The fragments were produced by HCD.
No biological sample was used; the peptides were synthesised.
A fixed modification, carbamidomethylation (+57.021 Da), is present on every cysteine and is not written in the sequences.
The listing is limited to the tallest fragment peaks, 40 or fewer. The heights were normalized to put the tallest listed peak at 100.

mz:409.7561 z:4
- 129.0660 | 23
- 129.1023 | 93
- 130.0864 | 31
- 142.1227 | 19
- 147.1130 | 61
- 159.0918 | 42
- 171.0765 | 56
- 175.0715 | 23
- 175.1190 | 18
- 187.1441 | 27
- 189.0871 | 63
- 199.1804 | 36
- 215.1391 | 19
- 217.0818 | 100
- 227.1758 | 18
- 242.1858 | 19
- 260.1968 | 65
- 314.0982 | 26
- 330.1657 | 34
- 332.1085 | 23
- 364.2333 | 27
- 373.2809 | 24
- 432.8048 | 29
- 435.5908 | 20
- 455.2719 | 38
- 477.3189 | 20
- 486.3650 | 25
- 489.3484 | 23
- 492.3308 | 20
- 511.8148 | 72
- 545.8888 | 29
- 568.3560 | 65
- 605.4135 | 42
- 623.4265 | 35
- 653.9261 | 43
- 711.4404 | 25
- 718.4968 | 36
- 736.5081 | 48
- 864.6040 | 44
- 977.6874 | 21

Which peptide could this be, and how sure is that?
ITDSELIKLHLILK [0.99]

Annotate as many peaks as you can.
129.1023: y1-H2O, 130.0864: y1-NH3, 147.1130: y1, 187.1441: y3++, 215.1391: b2, 242.1858: y2-H2O, 260.1968: y2, 314.0982: DSE-H2O internal, 330.1657: b3, 332.1085: DSE internal, 364.2333: LHL internal, 373.2809: y3, 432.8048: y7++, 477.3189: LHLI internal, 486.3650: y4, 489.3484: y8++, 492.3308: IKLH internal, 545.8888: y9++, 623.4265: y5, 653.9261: y11++, 711.4404: y12++, 736.5081: y6, 864.6040: y7, 977.6874: y8

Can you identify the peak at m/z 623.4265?
For m/z 623.4265, the assignment is y5: the last 5 residues (HLILK), charge 1+.

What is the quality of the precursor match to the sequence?
Referenced to the computed m/z of 409.7565, the error is -1.1 ppm.

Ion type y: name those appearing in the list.
y1, y2, y3, y4, y5, y6, y7, y8, y9, y11 and y12.

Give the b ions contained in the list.
b2 and b3.